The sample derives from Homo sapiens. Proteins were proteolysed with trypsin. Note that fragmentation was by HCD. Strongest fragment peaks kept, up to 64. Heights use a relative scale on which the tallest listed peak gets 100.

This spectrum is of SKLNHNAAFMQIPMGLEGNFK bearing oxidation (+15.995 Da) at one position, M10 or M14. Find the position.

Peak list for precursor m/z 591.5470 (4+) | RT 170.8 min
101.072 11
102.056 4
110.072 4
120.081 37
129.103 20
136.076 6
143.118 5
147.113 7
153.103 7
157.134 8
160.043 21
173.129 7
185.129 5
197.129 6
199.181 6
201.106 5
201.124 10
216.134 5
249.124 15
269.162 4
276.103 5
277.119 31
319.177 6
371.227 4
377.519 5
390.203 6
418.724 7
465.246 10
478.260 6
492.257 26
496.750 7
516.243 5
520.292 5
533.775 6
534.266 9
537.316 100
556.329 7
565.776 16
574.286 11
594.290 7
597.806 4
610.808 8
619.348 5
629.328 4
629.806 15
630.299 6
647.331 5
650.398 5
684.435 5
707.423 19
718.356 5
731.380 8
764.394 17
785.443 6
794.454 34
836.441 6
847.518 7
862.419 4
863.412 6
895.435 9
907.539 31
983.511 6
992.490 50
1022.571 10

M10, not M14, is consistent with b10++ at 565.776, b11++ at 629.806 and y9 at 992.490. The location is M10: SKLNHNAAFM[Oxidation]QIPMGLEGNFK.

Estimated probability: 99%
Ion assignments: {"Q immonium": 101.072, "E immonium": 102.056, "H immonium": 110.072, "F immonium": 120.081, "y1-H2O": 129.103, "y1": 147.113, "b2": 216.134, "b10+++": 377.519, "b8++": 418.724, "y4": 465.246, "b9++": 492.257, "y9++": 496.750, "b10++": 565.776, "y5": 594.290, "b11++": 629.806, "y7": 764.394, "b8": 836.441, "y8": 895.435, "b9": 983.511, "y9": 992.490}